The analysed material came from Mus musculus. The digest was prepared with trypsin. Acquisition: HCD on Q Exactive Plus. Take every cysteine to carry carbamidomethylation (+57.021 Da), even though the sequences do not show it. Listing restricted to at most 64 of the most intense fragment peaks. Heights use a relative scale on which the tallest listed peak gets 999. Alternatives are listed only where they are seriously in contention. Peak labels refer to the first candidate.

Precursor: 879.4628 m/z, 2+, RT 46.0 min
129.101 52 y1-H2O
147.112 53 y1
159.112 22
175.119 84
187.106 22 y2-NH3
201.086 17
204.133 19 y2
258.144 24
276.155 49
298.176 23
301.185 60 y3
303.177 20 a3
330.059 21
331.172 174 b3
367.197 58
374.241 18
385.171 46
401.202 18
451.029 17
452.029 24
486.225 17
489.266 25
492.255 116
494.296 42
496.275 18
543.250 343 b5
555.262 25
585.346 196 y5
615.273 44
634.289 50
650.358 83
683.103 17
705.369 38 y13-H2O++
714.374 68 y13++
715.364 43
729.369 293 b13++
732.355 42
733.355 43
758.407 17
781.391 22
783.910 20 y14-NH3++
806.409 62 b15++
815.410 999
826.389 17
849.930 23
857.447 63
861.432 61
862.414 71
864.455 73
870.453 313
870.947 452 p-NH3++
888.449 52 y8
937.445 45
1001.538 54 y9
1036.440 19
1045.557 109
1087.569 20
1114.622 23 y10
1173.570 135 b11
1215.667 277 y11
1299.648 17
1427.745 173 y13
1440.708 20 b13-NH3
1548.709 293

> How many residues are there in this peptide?
16 residues in total.

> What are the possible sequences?
SSRPDTLLSSEQRPGK
Posterior probability: 0.99